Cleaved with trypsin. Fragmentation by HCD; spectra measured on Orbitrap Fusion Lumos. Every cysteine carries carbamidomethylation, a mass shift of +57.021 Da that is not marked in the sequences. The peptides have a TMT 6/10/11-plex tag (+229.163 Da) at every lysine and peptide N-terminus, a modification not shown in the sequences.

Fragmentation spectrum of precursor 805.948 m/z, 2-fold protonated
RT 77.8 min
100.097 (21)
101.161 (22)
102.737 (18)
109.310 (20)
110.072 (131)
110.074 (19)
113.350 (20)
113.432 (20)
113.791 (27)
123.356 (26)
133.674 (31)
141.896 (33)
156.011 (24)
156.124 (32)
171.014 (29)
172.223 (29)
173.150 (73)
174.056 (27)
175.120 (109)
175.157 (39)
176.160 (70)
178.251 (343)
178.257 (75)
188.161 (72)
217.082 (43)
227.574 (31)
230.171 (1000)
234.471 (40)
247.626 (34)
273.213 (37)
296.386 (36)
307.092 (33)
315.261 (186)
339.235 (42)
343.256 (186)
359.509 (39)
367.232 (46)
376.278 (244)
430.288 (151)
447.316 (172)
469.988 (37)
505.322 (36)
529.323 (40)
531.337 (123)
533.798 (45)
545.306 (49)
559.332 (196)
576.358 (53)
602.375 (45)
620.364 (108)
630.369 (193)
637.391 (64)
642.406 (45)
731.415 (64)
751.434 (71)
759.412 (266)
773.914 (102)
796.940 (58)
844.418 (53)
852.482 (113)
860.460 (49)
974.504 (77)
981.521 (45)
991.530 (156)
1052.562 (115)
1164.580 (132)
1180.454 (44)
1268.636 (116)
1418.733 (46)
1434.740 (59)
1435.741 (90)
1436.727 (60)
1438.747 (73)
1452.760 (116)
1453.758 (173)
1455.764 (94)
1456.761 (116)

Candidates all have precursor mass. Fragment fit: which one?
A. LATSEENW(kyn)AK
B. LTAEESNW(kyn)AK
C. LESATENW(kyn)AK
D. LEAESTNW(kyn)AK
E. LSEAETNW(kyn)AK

The answer is LSEAETNW(kyn)AK, option E. Counting the matched b and y ions gives 11 for A, 9 for B, 14 for C, 11 for D and 16 for E.

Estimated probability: 90%
Explained peaks:
230.171 cleaved tag
315.261 a1
343.256 b1
376.278 y1
430.288 b2
447.316 y2
531.337 a3
559.332 b3
602.375 a4
620.364 y3-NH3
630.369 b4
637.391 y3
731.415 a5
751.434 y4
759.412 b5
796.940 precursor-H2O^2
852.482 y5
860.460 b6
974.504 b7
981.521 y6
1052.562 y7
1164.580 b8
1268.636 y9